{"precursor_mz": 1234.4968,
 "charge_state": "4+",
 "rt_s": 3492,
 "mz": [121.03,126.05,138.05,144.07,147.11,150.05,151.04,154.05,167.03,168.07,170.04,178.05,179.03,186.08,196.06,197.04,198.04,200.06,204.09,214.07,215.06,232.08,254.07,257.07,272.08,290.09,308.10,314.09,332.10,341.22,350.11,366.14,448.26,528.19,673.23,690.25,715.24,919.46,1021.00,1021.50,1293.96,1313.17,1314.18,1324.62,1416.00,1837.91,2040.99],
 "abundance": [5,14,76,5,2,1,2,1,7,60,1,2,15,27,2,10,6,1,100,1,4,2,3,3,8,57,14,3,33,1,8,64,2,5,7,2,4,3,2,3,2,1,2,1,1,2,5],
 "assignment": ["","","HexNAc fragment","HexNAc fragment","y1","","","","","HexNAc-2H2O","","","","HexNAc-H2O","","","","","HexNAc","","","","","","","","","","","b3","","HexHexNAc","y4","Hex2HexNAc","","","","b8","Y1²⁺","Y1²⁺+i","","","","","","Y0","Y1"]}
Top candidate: NLINDYVSNQTQGMIK plus an N-glycan near 3097 Da; its composition is open 90%
Precursor neutral mass: 4933.958 Da

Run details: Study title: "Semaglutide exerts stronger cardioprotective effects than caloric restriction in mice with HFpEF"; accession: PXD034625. Sample source (organism): Mus musculus. Experimental condition: material: blood plasma. Digestion protease: trypsin. Method used for fragmentation: HCD.